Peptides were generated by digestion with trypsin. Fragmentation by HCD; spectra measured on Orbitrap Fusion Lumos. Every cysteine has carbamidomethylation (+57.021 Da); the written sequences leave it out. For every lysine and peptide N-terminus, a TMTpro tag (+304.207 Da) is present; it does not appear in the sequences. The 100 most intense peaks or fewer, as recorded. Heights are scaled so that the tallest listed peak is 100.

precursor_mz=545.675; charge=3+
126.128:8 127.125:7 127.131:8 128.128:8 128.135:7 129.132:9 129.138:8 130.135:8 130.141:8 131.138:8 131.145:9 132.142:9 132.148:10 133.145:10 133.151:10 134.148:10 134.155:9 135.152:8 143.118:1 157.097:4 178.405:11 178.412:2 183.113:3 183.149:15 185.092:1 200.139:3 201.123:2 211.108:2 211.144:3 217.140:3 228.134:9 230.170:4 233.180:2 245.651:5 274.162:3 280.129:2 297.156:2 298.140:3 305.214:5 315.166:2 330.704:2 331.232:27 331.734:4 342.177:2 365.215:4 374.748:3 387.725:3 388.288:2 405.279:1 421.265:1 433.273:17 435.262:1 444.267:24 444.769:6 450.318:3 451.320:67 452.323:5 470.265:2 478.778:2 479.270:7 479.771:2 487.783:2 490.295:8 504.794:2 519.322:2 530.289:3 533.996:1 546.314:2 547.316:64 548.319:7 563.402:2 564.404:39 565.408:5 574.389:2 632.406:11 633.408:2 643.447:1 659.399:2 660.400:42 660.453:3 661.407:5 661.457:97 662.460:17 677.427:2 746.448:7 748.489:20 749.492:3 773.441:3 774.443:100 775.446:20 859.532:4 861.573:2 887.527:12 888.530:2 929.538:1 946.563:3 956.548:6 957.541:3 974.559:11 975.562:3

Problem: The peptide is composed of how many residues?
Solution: Number of residues: 10.

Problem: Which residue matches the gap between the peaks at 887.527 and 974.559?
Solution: That is a gap of 87.032, so it matches serine (S) (residue mass 87.032).

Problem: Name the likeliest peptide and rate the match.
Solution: QGGLNLSPLK
Assignment confidence: confident

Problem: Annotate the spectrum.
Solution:
b_5	774.443
y_3	661.457
y_1	451.320
b_3	547.316
b_4	660.400
y_2	564.404
y_3^2	331.232
b_5 iso1	775.446
y_4	748.489
y_3 iso1	662.460
b_1	433.273
int. PL-CO	183.149
b_6	887.527
a_4	632.406
b_7	974.559
reporter ion	133.145
reporter ion	133.151
reporter ion	132.148
reporter ion	134.148
reporter ion	129.132
reporter ion	132.142
int. LN	228.134
reporter ion	134.155
reporter ion	131.145
reporter ion	127.131
b_2	490.295
reporter ion	130.141
reporter ion	131.138
reporter ion	135.152
reporter ion	126.128
reporter ion	129.138
reporter ion	128.128
reporter ion	130.135
b_3 iso1	548.319
reporter ion	128.135
reporter ion	127.125
a_5	746.448
b_7-H2O	956.548
b_4 iso1	661.407
y_1 iso1	452.323
cleaved tag	305.214
y_2 iso1	565.408
int. SP-CO	157.097
a_6	859.532
y_3^2 iso1	331.734
a_7	946.563
int. LN-CO	200.139
y_4^2	374.748
b_3-NH3	530.289
y_4 iso1	749.492
b_7 iso1	975.562
int. LS-H2O	183.113
int. PL	211.144
b_6 iso1	888.530
int. NLS	315.166
int. GGLN	342.177
int. LS	201.123
a_4 iso1	633.408
int. NLS-H2O	297.156
y_5	861.573
a_3	519.322
a_1	405.279
int. SP	185.092
y_3-H2O	643.447

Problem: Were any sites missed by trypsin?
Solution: It has none.

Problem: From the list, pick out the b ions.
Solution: b1, b2, b3, b4, b5, b6 and b7.